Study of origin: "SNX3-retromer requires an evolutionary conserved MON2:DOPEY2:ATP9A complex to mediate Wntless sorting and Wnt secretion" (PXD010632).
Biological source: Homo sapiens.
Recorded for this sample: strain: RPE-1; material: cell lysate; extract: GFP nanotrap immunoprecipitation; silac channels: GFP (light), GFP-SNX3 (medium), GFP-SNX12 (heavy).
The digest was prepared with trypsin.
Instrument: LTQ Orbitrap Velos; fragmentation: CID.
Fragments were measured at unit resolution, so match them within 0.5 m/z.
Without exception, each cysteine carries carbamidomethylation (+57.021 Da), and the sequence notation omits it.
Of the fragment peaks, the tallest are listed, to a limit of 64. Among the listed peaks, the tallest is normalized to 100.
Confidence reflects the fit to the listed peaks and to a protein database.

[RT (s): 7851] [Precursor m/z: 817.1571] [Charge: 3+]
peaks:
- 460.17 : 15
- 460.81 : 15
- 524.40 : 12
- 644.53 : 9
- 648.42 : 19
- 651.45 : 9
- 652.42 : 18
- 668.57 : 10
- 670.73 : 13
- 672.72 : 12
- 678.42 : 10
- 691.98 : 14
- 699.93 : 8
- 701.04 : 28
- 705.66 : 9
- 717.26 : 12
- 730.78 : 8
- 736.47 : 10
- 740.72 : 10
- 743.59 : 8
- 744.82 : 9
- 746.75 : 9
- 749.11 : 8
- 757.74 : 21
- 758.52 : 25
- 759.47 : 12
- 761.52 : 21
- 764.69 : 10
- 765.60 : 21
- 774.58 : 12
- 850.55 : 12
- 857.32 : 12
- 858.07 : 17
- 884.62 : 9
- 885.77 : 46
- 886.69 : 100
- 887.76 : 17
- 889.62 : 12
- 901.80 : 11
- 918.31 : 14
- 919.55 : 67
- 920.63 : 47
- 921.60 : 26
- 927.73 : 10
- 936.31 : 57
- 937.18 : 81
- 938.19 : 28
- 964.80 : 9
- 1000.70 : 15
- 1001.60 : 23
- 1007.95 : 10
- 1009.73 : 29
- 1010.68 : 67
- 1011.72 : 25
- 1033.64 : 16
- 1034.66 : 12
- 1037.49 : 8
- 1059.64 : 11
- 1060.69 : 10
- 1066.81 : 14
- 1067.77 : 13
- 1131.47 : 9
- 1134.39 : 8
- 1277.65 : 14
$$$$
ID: LAK(+8)DVLIQGLIDENPGLQLIIR(+10), 99%
Modifications: a heavy SILAC label on K3 and a heavy SILAC label on R22
Calculated monoisotopic mass: 2448.4435 Da
Precursor mass error: +2.5 ppm
Explained intensity: 24%
Cleavages seen: 11 of 21
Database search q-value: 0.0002
Protein match: DNA-dependent protein kinase catalytic subunit (PRKDC, P78527)
Peak labels:
- y4, 524.40
- y5, 652.42
- y6, 765.60
- y8, 919.55
- y9, 1033.64
- y11, 1277.65
- y16(2+), 901.80
- b6, 648.42
- b7, 761.52
- b8, 889.62
- b10, 1059.64
- b12(2+), 644.53
- y13-H2O(2+) or b7-H2O, 743.59
- y8+i, 920.63
- y9+i, 1034.66